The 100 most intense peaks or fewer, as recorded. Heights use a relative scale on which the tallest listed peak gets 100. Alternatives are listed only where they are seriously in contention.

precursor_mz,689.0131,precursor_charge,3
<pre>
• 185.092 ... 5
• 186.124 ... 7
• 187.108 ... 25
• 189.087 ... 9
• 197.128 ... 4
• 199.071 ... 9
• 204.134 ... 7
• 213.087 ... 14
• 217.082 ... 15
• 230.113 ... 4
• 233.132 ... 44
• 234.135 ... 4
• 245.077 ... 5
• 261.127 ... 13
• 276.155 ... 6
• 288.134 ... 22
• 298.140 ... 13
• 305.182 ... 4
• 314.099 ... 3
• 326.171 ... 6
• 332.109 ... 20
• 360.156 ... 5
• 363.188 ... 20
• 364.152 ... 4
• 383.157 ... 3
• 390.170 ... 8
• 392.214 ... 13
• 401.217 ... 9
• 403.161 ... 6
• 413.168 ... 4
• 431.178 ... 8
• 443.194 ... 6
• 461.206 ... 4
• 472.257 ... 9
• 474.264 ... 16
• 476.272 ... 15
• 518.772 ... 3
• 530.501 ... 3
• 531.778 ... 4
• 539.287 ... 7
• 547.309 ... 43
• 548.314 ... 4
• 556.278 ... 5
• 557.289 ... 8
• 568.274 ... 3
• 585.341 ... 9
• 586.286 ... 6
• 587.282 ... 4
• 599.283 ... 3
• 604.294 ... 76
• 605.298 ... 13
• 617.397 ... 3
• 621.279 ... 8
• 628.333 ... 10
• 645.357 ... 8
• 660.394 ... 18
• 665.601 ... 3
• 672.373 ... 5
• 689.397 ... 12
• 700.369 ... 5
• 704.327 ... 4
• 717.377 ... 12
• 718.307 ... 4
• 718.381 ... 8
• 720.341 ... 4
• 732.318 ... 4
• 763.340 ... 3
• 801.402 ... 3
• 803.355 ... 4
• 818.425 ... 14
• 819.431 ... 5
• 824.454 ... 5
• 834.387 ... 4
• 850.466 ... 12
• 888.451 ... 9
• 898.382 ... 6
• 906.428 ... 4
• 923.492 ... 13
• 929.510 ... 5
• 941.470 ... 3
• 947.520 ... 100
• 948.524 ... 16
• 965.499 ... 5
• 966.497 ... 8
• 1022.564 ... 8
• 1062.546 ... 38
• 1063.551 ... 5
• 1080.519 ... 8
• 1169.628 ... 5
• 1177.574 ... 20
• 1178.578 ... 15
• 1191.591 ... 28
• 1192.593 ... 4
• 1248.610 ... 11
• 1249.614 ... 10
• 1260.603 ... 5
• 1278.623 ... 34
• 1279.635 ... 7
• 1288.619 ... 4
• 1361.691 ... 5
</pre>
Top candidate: M[Oxidation]IEEGKIAPDFTLPDSTGK
P(correct): 99%
Elemental formula: C90H145N21O32S
Share of listed intensity explained: 34%
Backbone bonds with an ion: 13 of 18
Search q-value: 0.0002
Taxon: Chlorobaculum tepidum
Precursor neutral mass: 2064.017 Da
Peak labels:
| m/z | ion |
|---|---|
| 186.12 | y2-H2O |
| 187.11 | y2-NH3 |
| 197.13 | b2-CH4SO |
| 204.13 | y2 |
| 233.13 | a2 |
| 234.14 | a2 isotope |
| 261.13 | b2 |
| 305.18 | y3 |
| 326.17 | b3-CH4SO |
| 360.16 | internal PDF |
| 364.15 | internal DFT |
| 390.17 | b3 |
| 392.21 | y4 |
| 461.21 | internal PDFT |
| 586.29 | y6-H2O |
| 604.29 | y6 |
| 605.30 | y6 isotope |
| 704.33 | b6 |
| 717.38 | y7 |
| 718.38 | y7 isotope |
| 801.40 | y8-NH3 |
| 818.43 | y8 |
| 819.43 | y8 isotope |
| 824.45 | b8-CH4SO |
| 888.45 | b8 |
| 965.50 | y9 |
| 1080.52 | y10 |
| 1177.57 | y11 |
| 1178.58 | y11 isotope |
| 1248.61 | y12 |
| 1249.61 | y12 isotope |
| 1361.69 | y13 |

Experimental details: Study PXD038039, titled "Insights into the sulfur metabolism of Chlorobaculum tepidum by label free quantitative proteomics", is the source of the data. The sample is from Chlorobaculum tepidum TLS. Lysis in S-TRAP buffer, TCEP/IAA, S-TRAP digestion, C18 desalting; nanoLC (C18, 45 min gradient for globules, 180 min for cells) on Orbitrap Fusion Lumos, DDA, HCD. Conditions of this sample: material: extracellular sulfur globules; time: 20 hours post incubation. The proteins underwent trypsin digestion. Fragmentation | HCD.